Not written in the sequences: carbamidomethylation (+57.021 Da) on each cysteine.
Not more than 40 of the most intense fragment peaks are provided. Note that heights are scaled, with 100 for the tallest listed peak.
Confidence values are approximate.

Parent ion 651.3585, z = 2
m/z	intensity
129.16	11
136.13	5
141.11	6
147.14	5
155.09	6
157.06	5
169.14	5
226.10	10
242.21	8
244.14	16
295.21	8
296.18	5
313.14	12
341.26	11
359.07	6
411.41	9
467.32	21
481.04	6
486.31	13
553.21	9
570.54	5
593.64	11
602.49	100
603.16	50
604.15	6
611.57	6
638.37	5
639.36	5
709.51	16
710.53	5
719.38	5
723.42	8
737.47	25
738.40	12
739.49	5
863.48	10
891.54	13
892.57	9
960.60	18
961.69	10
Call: IARPLSVPGS(ph)PK - 99%
Modifications: phosphorylation on S10; Precursor error: +9.2 ppm; Cleavages seen: 6 of 11; Taxon: Saccharomyces cerevisiae; Order not fixed by the main ion series: I1-R3, P4-S6, P8-G9
Fragment ions: {"precursor-H3PO4++": 602.49, "b7": 737.47, "y5-H3PO4": 467.32, "b10-H3PO4": 960.60, "y2": 244.14, "a7": 709.51, "b9": 891.54, "y3-H3PO4 or a3": 313.14, "b7 13C": 738.40, "b3": 341.26, "y1-H2O": 129.16, "y9-H3PO4": 863.48, "y2-H2O": 226.10, "b10-H3PO4 13C": 961.69, "b9 13C": 892.57, "a2": 157.06, "b6": 638.37, "y1": 147.14, "b7-H2O": 719.38}

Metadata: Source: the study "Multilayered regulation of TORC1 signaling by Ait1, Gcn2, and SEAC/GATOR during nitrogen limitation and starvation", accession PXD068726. Sample source (organism): Saccharomyces cerevisiae. Digestion was done with trypsin. The mass spectrometer was Orbitrap Fusion Lumos. Fragment tolerance: 0.5 m/z.